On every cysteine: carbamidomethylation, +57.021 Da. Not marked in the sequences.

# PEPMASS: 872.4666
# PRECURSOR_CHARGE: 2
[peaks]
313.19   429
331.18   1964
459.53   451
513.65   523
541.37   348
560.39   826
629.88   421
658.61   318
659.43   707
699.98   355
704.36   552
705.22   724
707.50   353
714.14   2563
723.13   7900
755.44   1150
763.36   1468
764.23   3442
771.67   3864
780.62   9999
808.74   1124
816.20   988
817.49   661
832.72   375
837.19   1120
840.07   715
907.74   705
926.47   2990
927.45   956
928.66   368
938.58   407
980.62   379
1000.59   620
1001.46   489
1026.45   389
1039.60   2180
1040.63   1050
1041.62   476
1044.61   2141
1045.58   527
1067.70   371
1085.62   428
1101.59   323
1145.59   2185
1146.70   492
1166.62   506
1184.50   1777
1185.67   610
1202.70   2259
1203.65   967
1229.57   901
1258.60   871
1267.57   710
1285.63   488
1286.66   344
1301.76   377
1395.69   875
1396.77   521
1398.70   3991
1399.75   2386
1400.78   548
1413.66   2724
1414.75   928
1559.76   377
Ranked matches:
1. LAN(+0.98)GELTHTFVTKPSK | 0.95
Modified residues: deamidation on N3 | Monoisotopic mass: 1742.9203 Da | Protein match: Methyl-accepting chemotaxis protein McpC (mcpC, P54576) | Taxon: Bacillus subtilis
Peak identities: 331.18 [y3], 560.39 [y5], 659.43 [y6], 1044.61 [y9], 1145.59 [y10], 1258.60 [y11], 629.88 [y11++], 723.13 [y13++], 1559.76 [y14], 780.62 [y14++], 816.20 [y15++], 1085.62 [b10], 1184.50 [b11], 1285.63 [b12], 1413.66 [b13], 313.19 [y3-H2O], 1026.45 [y9-H2O], 1166.62 [b11-H2O], 1267.57 [b12-H2O], 1395.69 [b13-H2O], 1045.58 [y9 iso1], 1146.70 [y10 iso1], 1185.67 [b11 iso1], 1286.66 [b12 iso1], 1414.75 [b13 iso1]

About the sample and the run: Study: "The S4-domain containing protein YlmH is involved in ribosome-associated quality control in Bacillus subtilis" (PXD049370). The sample analysed here came from Bacillus subtilis subsp. subtilis str. 168. The sample: strain: 168; material: cells; medium: LB; extract: anti-FLAG affinity pull-down, in-gel tryptic digest. Digestion enzyme: trypsin. The mass spectrometer was Q Exactive Plus. The fragment scans are low resolution (about ±0.5 m/z).